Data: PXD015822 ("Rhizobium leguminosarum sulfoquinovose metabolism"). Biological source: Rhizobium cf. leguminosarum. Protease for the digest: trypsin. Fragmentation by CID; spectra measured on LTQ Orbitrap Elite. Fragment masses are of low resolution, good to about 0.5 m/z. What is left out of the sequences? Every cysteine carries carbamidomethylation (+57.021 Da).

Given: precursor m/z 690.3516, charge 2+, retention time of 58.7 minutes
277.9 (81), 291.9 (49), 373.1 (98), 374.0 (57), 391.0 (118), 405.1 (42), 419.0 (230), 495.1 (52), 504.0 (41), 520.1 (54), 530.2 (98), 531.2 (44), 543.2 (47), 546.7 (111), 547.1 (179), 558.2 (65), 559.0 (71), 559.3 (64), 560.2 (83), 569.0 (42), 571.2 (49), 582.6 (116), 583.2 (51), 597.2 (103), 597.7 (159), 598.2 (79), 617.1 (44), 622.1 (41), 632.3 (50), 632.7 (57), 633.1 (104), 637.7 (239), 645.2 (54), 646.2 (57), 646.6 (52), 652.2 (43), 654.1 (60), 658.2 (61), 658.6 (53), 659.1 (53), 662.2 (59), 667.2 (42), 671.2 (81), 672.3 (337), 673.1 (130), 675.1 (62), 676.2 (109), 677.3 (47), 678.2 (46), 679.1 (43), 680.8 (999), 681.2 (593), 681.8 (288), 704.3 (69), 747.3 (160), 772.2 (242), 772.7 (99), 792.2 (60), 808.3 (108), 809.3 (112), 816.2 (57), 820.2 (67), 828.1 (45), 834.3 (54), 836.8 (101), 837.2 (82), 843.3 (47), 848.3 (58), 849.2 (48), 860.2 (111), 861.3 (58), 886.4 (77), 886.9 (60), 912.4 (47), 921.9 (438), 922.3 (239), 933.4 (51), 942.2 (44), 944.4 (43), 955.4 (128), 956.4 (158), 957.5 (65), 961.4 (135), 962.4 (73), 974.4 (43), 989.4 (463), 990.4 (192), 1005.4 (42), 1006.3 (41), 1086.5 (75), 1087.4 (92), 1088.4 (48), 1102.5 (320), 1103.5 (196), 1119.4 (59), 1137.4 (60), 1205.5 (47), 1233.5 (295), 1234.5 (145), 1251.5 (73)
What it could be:
- RFDQEALELMK [near certain, 99%]
Calculated monoisotopic mass: 1378.6915 Da
Precursor error: -2.1 ppm
Share of listed intensity explained: 36%
Backbone bonds with an ion: 8 of 10
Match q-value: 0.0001
Stretches of unproven order: R1-D3
Assigned peaks: 681.2: p-H2O^2, 989.4: b8, 1102.5: b9, 1233.5: b10, 419.0: b3, 1103.5: b9+i, 990.4: b8+i, 547.1: b4, 747.3: b6, 1234.5: b10+i, 961.4: y8, 391.0: a3 or y3, 860.2: b7, 676.2: b5, 633.1: y5, 530.2: b4-NH3, 373.1: y3-H2O, 277.9: y2, 962.4: y8+i, 704.3: y6, 658.2: b5-H2O, 861.3: b7+i, 677.3: b5+i, 843.3: b7-NH3, 531.2: b4-NH3+i, 944.4: y8-NH3